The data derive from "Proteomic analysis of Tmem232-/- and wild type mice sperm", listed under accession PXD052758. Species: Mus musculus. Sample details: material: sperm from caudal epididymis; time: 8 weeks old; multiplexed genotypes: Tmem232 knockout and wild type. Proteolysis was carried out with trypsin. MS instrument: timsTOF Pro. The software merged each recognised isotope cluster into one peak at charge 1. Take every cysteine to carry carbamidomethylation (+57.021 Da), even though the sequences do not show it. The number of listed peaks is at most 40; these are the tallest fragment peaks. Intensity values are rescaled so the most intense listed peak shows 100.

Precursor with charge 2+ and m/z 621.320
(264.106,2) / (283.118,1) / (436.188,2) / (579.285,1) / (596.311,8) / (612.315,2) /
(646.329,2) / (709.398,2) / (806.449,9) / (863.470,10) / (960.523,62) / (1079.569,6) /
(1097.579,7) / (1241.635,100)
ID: SGLSPGPPLCTR
Conf.: 0.90
Could also be: none
Cleavages seen: 3 of 11
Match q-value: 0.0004
Residues whose order the peaks leave open: S1-G2, L3-P7, P8-L9, C10-R12
Labelled peaks: 596.311 b7, 612.315 p-H2O^2, 646.329 y5, 806.449 b9, 1079.569 y10-H2O, 1097.579 y10, 1241.635 p